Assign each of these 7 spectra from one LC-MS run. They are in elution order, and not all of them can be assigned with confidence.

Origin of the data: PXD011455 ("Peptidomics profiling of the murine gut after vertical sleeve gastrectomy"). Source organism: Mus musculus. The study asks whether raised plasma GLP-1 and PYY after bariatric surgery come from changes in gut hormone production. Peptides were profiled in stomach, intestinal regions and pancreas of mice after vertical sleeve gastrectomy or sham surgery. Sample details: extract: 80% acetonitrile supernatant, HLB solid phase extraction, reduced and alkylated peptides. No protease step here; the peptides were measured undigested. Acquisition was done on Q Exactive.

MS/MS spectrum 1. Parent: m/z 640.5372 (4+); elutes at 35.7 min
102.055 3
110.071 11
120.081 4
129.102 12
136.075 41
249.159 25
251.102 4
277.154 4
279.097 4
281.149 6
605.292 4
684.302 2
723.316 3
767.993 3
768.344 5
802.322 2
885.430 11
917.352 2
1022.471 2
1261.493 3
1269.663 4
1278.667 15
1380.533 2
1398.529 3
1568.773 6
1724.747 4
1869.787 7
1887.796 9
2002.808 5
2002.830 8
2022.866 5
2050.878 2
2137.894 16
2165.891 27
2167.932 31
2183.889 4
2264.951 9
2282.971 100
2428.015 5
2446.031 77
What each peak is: Imm-E 102.055, Imm-H 110.071, Imm-Y 136.075, a2+ 249.159, int(YD-CO) 251.102, b2+ 277.154, int(YD) 279.097, y2+ 281.149, int(PTKYD) 605.292, y19+++ 723.316, y7+ 885.430, y8+ 1022.471, y19+ 2167.932, y20-H2O+ 2264.951, y20+ 2282.971, y21-H2O+ 2428.015, y21+ 2446.031
Sequence: IYDGGARTEDDEQSHPTKYDYV 0.60
Measured neutral mass: 2558.120 Da

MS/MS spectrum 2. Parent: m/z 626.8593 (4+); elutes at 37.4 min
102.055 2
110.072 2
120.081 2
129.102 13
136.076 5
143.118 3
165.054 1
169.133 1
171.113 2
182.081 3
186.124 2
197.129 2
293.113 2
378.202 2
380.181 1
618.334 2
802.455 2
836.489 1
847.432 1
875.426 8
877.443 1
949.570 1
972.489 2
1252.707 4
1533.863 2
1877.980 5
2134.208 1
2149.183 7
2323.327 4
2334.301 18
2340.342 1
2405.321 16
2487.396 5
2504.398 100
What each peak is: Imm-E 102.055, Imm-Y 136.076, a2+ 143.118, b2+ 171.113, y1+ 182.081, y2-H2O+ 293.113, y22+++ 802.455, y7+ 836.489, y8+ 949.570, prec++ 1252.707, y13+ 1533.863, y19+ 2149.183, b22+ 2323.327, y21+ 2334.301, y22+ 2405.321, prec+ 2504.398
Sequence: VAGKGETLSKAQKQELGKLVKEY 0.90
Theoretical neutral mass: 2503.4010 Da; Measured neutral mass: 2503.408 Da; Order taken from the database: G3-K4, G5-K10, A11-E15, G17-E22

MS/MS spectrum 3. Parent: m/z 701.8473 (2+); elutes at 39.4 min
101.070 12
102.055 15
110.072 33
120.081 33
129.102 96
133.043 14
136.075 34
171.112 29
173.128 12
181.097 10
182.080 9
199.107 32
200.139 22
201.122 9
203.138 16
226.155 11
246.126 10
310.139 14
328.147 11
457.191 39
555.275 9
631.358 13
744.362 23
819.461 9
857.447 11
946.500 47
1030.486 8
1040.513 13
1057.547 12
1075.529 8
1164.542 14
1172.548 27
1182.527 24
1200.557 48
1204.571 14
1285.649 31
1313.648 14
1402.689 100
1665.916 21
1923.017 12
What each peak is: Imm-E 102.055, Imm-C(cam) 133.043, a2+ 171.112, b2-H2O+ 181.097, b2+ 199.107, y2+ 203.138, b3-H2O+ 310.139, b3+ 328.147, b4+ 457.191, y9+ 946.500, b10+ 1040.513, y10-H2O+ 1057.547, y10+ 1075.529, b11-H2O+ 1182.527, b11+ 1200.557, y11+ 1204.571, a12+ 1285.649, b12+ 1313.648, prec+ 1402.689
Sequence: PTEEPKLGSTC[+57.0215]LA 0.99
Theoretical neutral mass: 1401.6810 Da; Measured neutral mass: 1401.680 Da; Order taken from the database: P1-T2, P5-T10

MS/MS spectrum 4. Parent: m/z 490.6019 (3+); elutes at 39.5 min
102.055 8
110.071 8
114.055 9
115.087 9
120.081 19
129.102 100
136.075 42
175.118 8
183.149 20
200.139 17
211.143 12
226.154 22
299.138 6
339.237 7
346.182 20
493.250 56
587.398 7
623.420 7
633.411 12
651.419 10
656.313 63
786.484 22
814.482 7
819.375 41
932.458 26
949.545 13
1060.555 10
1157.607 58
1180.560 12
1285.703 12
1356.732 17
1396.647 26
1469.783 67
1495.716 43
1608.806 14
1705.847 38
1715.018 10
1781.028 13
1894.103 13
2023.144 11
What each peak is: b1+ 114.055, Imm-F 120.081, Imm-Y 136.075, y1+ 175.118, int(AK) 200.139, int(KP) 226.154, int(PKL) 339.237, y3+ 346.182, y4+ 493.250, a6+ 623.420, b6-H2O+ 633.411, b6+ 651.419, y5+ 656.313, a7+ 786.484, b7+ 814.482, y6+ 819.375, y7+ 932.458, y8+ 1060.555, y9+ 1157.607, y10+ 1285.703, y11+ 1356.732, prec+ 1469.783
Sequence: [+42.0106]-AAKPKLYYFNGR 0.99
Theoretical neutral mass: 1468.7827 Da; Taxon: Mus musculus; Measured neutral mass: 1468.784 Da; Order taken from the database: N10-G11

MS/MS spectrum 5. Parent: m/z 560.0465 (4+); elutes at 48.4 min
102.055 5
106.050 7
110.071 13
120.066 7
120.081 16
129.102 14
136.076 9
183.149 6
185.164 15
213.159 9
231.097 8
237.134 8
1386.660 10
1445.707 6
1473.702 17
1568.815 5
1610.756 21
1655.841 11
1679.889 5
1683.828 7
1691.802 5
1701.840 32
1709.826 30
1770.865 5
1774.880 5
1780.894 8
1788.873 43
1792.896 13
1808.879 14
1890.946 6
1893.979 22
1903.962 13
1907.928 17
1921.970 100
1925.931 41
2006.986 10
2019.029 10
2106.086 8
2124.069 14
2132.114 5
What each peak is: Imm-E 102.055, y1+ 106.050, Imm-H 110.071, Imm-Y 136.076, a2+ 185.164, b2+ 213.159, int(VH) 237.134, y13-H2O+ 1683.828, y13+ 1701.840, y14-H2O+ 1770.865, y14+ 1788.873, a15+ 1893.979, b15-H2O+ 1903.962, y15-H2O+ 1907.928, b15+ 1921.970, y15+ 1925.931, y16-H2O+ 2006.986, b16+ 2019.029, y17+ 2124.069, b17+ 2132.114
Sequence: IVVHSPSRPWWERYQPIS 0.90
Theoretical neutral mass: 2236.1542 Da; Taxon: Mus musculus; Measured neutral mass: 2236.157 Da; Order taken from the database: P6-Q15

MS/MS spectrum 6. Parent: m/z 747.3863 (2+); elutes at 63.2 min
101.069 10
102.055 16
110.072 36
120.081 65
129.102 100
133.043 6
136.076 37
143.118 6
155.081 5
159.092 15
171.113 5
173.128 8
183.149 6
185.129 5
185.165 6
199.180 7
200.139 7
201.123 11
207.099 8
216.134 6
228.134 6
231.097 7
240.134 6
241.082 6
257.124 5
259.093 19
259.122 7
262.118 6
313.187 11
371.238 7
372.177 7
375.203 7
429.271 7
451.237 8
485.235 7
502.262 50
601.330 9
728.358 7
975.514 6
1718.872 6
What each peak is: a1+ 102.055, Imm-F 120.081, a2+ 231.097, b2-H2O+ 241.082, b2+ 259.093, int(PSK) 313.187, b3+ 372.177, int(IFN) 375.203, y5-NH3+ 485.235, y5+ 502.262, y6+ 601.330, b6-H2O+ 728.358
Sequence: EEIFNIFVPSKNG 0.90
Theoretical neutral mass: 1492.7562 Da; Taxon: Mus musculus; Measured neutral mass: 1492.758 Da; Order taken from the database: F4-F7, P9-G13

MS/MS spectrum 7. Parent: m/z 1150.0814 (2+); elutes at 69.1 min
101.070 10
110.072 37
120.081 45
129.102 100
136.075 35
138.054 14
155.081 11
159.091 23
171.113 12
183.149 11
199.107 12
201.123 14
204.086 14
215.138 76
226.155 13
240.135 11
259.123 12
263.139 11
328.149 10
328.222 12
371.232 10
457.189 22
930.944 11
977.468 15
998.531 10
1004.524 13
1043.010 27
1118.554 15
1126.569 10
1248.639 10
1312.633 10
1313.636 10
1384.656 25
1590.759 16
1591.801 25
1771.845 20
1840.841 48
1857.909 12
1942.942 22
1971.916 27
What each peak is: Imm-W 159.091, a2+ 171.113, b2+ 199.107, int(SI) 201.123, y2+ 215.138, int(PK) 226.155, b3+ 328.149, y3+ 328.222, b4+ 457.189, b19-H2O++ 977.468, b20++ 1043.010, b12+ 1313.636, b13+ 1384.656, b17+ 1771.845, b18-H2O+ 1840.841, b19+ 1971.916
Sequence: PTEEPKLGSTC[+57.0215]LASGWGSIIPV 0.90
Theoretical neutral mass: 2298.1566 Da; Taxon: Mus musculus; Measured neutral mass: 2298.148 Da; Order taken from the database: P1-T2, P5-L12, S14-G17, S18-I19, P21-V22